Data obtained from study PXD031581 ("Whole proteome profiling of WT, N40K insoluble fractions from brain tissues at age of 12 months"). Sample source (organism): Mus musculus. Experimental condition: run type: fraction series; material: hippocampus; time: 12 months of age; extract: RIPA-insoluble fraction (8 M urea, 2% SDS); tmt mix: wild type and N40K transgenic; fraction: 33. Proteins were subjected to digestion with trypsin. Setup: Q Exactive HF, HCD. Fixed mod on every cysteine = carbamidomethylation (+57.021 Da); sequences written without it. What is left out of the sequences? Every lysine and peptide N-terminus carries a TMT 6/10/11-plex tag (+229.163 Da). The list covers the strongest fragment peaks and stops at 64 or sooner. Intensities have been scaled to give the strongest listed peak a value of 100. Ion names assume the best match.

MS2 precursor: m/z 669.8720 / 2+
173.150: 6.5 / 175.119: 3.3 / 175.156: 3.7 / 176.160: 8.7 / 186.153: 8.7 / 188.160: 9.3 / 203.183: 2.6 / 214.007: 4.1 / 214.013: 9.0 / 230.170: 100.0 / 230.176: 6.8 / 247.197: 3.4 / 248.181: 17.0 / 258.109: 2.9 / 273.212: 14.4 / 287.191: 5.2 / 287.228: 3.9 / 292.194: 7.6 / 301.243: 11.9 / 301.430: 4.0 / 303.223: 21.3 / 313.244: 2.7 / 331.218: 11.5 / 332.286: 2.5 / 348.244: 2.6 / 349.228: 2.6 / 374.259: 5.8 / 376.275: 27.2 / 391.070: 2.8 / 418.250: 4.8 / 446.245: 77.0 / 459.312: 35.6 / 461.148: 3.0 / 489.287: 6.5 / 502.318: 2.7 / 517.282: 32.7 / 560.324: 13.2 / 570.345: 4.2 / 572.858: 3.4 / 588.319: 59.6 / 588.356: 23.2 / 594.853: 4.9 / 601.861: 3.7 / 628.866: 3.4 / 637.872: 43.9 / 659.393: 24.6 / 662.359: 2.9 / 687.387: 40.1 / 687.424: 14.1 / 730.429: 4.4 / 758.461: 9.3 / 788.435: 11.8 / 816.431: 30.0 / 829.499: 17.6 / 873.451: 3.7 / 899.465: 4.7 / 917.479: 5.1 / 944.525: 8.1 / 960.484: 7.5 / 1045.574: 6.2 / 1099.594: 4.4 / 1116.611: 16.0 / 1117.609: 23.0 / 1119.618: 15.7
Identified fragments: 376.275 is y1+, 331.218 is b1+, 446.245 is b2+, 517.282 is b3+, 588.319 is b4+, 687.387 is b5+, 816.431 is b6+, 459.312 is y2-CH4SO+, 588.356 is y3-CH4SO+, 687.424 is y4-CH4SO+, 758.461 is y5-CH4SO+, 829.499 is y6-CH4SO+, 944.525 is y7-CH4SO+, 899.465 is b7-CH4SO+, 303.223 is a1+, 418.250 is a2+, 489.287 is a3+, 560.324 is a4+, 659.393 is a5+, 788.435 is a6+, 637.872 is p-CH4SO++, 258.109 is internal DAA, 230.170 is intact tag
Assignment: TDAAVEM[Oxidation]K [0.99]
Chemical formula: C51[13C]8H101N11[15N]2O19S; Calculated mass: 1337.7266 Da; Mass error: +2.1 ppm; Intensity explained: 70%; Bonds covered: 7 of 7; From protein: Drebrin (Dbn1, Q9QXS6); Position in protein: 166-173; Precursor neutral mass: 1337.729 Da; Residues the ladder does not order: none